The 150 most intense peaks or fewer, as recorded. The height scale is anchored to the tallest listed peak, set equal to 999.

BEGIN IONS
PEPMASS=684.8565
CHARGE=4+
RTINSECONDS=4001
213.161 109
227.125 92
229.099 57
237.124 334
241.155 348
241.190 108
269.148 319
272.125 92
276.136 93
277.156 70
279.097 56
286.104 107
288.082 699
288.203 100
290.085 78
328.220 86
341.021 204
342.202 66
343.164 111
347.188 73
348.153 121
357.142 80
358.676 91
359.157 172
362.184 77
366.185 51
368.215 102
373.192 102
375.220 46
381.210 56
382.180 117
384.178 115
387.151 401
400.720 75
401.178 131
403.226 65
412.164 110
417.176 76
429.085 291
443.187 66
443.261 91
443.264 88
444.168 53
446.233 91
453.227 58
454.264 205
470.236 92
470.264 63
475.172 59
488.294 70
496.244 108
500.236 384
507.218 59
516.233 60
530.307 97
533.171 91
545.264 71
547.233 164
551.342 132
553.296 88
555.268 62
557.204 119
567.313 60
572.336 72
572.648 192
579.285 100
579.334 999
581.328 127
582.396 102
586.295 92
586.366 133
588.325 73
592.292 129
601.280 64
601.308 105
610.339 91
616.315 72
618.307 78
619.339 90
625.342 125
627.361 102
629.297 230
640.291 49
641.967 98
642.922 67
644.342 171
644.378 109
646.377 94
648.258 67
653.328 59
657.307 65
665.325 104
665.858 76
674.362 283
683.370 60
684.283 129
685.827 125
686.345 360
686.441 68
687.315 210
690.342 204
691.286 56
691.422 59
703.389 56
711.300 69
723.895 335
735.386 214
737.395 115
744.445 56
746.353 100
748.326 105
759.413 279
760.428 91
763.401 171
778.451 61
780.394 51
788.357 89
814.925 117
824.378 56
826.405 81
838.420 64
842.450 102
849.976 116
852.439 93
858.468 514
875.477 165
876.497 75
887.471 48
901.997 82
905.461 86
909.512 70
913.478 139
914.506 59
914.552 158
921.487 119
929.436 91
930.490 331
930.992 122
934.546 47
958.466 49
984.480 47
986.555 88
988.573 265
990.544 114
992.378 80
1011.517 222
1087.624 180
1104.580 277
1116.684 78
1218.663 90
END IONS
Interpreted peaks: y_2 +LR 288.20, y_5 +AHE 625.34, y_7 +LH 875.48, y_8 +I 988.57, y_9 +V 1087.62, y_10 +M 1218.66, y_11++ +E 674.36, y_12++ +V 723.90, y_13++ +A 759.41, y_15++ +PT 858.47, y_15+++ 572.65, y_16++ +S 902.00, y_17++ +G 930.49, b_3 +DGD 288.08, b_4 +V 387.15, b_5 +L 500.24, y_4-NH3++ 269.15, y_6-NH3++ 373.19, y_11-NH3++ 665.86, y_17-H2O++ 921.49, a_4 359.16, int(GDV) 272.13, int(LLT) 328.22, int(GSPT) 343.16, int(PTAVEM) 629.30, y_17++ iso1 930.99
Likeliest peptide: DGDVLLTYGSPTAVEMVILHAHELR
Assignment confidence: possible
Also possible: DGDVLLTYGSPTAVEMVLLHAHELR (possible)
The I/L forms fit the peaks equally well.

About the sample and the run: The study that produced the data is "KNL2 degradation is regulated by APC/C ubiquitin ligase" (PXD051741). The sample derives from Arabidopsis thaliana. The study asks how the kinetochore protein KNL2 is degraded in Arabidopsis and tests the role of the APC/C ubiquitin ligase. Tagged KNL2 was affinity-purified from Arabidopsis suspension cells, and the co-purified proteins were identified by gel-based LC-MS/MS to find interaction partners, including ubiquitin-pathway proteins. Experimental condition: extract: IgG bead affinity purification, in-gel tryptic digest. Peptides were generated by digestion with trypsin. Data acquired on maXis.